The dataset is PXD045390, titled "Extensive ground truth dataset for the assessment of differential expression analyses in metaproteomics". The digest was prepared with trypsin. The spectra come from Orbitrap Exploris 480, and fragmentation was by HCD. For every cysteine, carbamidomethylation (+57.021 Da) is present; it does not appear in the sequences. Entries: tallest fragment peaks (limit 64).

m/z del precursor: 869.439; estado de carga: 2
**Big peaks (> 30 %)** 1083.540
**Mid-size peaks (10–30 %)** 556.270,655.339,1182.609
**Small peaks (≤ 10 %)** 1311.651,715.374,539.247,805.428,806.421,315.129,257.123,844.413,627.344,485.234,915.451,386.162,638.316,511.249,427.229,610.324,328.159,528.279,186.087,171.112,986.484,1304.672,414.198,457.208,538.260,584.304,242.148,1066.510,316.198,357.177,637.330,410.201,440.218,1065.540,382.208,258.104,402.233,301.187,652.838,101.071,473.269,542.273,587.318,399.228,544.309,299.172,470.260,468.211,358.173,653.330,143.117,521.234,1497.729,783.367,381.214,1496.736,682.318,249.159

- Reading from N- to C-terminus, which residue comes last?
  That is lysine (K).

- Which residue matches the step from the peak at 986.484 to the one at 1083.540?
  The step is 97.056; proline (P) has residue mass 97.053 and matches it.

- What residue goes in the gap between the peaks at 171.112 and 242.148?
  The separation is 71.036, consistent with alanine (A) at residue mass 71.037.

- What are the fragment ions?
  301.187 is y3+; 402.233 is y4+; 473.269 is y5+; 587.318 is y6+; 715.374 is y8+; 844.413 is y9+; 915.451 is y10+; 986.484 is y11+; 1083.540 is y12+; 542.273 is y12++; 1182.609 is y13+; 1311.651 is y14+; 1496.736 is y16+; 171.112 is b2+; 242.148 is b3+; 299.172 is b4+; 427.229 is b5+; 556.270 is b6+; 655.339 is b7+; 414.198 is y9-NH3++; 485.234 is y11-NH3++; 1066.510 is y12-NH3+; 410.201 is b5-NH3+; 538.260 is b6-H2O+; 539.247 is b6-NH3+; 637.330 is b7-H2O+; 638.316 is b7-NH3+; 143.117 is a2+; 528.279 is a6+; 627.344 is a7+; 186.087 is internal GQ; 257.123 is internal AGQ; 315.129 is internal GQE; 328.159 is internal AAGQ; 357.177 is internal QEV; 358.173 is internal ANAT; 101.071 is imm. Q; 1497.729 is y16+ isotope

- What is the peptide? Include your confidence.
  VAAGQEVPAAEGANATGPK, 99%

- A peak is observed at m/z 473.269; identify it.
  m/z 473.269 corresponds to y5+, i.e. the last 5 residues (ATGPK), charge 1+.